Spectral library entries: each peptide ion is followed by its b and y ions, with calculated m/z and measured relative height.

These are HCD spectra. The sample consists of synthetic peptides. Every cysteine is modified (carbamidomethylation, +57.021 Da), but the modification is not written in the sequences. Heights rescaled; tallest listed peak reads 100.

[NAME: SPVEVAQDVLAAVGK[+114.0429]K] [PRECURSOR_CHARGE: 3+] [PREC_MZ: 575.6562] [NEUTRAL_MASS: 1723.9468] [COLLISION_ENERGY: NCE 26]
m/z	Int. [%]	ion
147.113	3	y1+
185.092	4	b2+
273.174	2	y4++
284.160	5	b3+
308.692	4	y5++
344.211	13	y6++
389.251	6	y2+
400.753	21	y7++
413.203	6	b4+
446.272	58	y3+
450.287	1	y8++
512.271	10	b5+
545.341	55	y4+
571.830	2	y10++
583.309	7	b6+
607.349	6	y11++
616.378	76	y5+
656.883	8	y12++
687.415	100	y6+
711.367	7	b7+
721.404	14	y13++
770.938	13	y14++
800.499	49	y7+
819.465	1	y15++
826.394	69	b8+
899.567	2	y8+
925.463	75	b9+
1014.594	3	y9+
1038.547	13	b10+
1109.584	4	b11+
1180.621	6	b12+

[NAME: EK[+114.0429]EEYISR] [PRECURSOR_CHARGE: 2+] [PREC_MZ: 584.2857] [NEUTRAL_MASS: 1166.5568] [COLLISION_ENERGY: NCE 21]
m/z	Int. [%]	ion
175.119	9	y1+
262.151	54	y2+
372.188	29	b2+
375.235	28	y3+
501.230	11	b3+
519.764	19	y7++
538.298	34	y4+
630.273	5	b4+
667.341	36	y5+
793.336	4	b5+
796.384	100	y6+
906.420	9	b6+
993.452	8	b7+

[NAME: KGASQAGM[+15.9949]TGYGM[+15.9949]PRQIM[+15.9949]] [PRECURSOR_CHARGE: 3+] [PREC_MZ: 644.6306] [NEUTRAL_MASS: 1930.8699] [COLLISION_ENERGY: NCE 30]
m/z	Int. [%]	ion
166.053	39	y1+
257.161	2	b3+
272.148	2	b6++
279.137	8	y2+
300.659	7	b7++
330.679	19	y5++
344.193	2	b4+
374.176	11	b8++
404.196	5	y6++
407.196	2	y3+
424.700	8	b9++
432.707	4	y7++
453.211	10	b10++
472.251	5	b5+
514.239	5	y8++
534.743	3	b11++
542.749	2	y9++
543.289	9	b6+
563.253	12	b12++
593.273	4	y10++
600.310	22	b7+
636.771	3	b13++
660.350	100	y5+
747.345	12	b8+
763.348	4	b15++
807.385	11	y6+
827.377	15	b16++
848.393	6	b9+
864.407	48	y7+
883.919	20	b17++
905.415	26	b10+
1027.470	13	y8+
1068.478	6	b11+
1084.491	7	y9+
1125.499	7	b12+
1185.539	3	y10+
1272.535	2	b13+

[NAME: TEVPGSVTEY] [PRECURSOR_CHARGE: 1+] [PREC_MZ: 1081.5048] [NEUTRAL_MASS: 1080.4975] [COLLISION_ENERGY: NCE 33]
m/z	Int. [%]	ion
231.098	36	b2+
311.124	3	y2+
330.166	13	b3+
412.171	5	y3+
571.272	43	b6+
670.341	9	b7+
752.346	100	y7+
771.388	3	b8+
851.415	9	y8+
900.431	3	b9+

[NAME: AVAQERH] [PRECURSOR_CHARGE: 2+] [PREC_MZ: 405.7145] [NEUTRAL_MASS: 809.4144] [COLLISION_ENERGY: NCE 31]
m/z	Int. [%]	ion
156.077	42	y1+
171.113	32	b2+
242.150	5	b3+
285.143	5	y4++
312.178	6	y2+
320.662	40	y5++
370.196	13	y6++
441.220	15	y3+
569.279	23	y4+
640.316	100	y5+
655.352	7	b6+
739.385	3	y6+